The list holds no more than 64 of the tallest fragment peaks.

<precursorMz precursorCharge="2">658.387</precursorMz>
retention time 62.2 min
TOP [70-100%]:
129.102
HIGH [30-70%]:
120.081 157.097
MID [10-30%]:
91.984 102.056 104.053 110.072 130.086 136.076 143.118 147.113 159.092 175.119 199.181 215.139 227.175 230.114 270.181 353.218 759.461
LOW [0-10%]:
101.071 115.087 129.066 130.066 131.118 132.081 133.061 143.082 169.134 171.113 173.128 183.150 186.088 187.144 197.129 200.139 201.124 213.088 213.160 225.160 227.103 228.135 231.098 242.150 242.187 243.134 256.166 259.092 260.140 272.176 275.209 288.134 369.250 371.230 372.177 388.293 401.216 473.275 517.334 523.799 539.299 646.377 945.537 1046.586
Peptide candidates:
1. [+43.0058]-LLTWLEELKK [0.90]
Modifications: carbamylation on the N-terminus; Chemical formula: C62H102N14O17; Order not shown by the fragments: none
Interpreted peaks:
  102.056 imm E
  129.102 a1
  130.086 y1-NH3
  147.113 y1
  157.097 b1
  159.092 imm W
  187.144 int(LT-CO)
  197.129 int(LT-H2O)
  215.139 int(LT)
  231.098 int(EE-CO)
  242.187 a2
  243.134 int(LE)
  259.092 int(EE)
  260.140 int(TW-CO)
  270.181 b2
  275.209 y2
  288.134 int(TW)
  353.218 b3-H2O
  371.230 b3
  372.177 int(LEE)
  388.293 y3
  401.216 int(LTW)
  473.275 y7++
  517.334 y4
  523.799 y8++
  539.299 b4-H2O
  646.377 y5
  759.461 y6
  945.537 y7
  1046.586 y8

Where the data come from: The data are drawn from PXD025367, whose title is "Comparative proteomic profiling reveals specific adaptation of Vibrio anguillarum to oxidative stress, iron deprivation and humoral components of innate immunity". Sample from Vibrio anguillarum. Digestion was done with trypsin. The fragmentation method was HCD, and the measurements were made on Q Exactive.